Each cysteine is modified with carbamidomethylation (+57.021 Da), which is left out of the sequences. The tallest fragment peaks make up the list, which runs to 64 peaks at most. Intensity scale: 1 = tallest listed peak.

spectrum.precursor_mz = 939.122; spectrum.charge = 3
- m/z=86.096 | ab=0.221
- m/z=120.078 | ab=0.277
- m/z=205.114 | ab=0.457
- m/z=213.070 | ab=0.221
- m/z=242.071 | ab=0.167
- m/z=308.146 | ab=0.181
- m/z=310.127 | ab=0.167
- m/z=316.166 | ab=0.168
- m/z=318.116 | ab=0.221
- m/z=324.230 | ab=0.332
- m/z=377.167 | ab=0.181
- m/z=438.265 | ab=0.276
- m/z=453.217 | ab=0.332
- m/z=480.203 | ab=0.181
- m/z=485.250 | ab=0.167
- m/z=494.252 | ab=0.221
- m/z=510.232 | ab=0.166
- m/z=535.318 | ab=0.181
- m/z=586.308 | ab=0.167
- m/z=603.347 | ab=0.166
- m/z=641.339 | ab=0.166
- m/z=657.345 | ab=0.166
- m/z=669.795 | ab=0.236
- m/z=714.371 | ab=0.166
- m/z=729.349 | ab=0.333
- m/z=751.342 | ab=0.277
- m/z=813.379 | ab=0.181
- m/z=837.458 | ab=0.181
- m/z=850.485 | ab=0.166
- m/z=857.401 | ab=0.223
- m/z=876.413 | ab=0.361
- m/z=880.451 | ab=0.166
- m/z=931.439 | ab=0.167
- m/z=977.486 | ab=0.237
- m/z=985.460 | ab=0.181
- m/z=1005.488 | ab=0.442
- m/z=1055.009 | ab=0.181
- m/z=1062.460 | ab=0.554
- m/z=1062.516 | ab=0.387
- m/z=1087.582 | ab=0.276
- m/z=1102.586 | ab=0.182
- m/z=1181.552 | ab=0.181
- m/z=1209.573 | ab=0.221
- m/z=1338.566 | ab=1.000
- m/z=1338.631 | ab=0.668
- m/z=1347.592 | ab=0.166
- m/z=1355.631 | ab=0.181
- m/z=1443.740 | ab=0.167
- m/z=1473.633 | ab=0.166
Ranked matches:
  RIDQSEFEGFEYINPLLLSTEESV (confidence 90%)
Formula: C126H191N29O44 | Calculated monoisotopic mass: 2814.3600 Da | Bond coverage: 8 of 23 | Source protein: Protein kinase C zeta type (PRKCZ, Q05513) | Protein's organism: Homo sapiens | Observed mass: 2814.344 Da | Stretches of unproven order: R1-E6, E8-G9, I13-N14, P15-E22, S23-V24
Identified fragments: {"86.096": "imm(L/I)", "120.078": "imm(F)", "205.114": "y2", "669.795": "b11^2+", "729.349": "b6", "751.342": "b12^2+", "876.413": "b7", "1062.460": "b9", "1087.582": "y10", "1181.552": "a10", "1209.573": "b10", "1338.566": "b11"}

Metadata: Derived from Homo sapiens. Shotgun proteome profiling of a human induced pluripotent stem cell line using a long monolithic silica C18 column without prefractionation. Replicate injections were measured to build a protein database; no experimental comparison is designed. Sample details: material: induced pluripotent stem cells; strain: 32R1-P32. The digest was prepared with trypsin. Source instrument: TripleTOF 5600.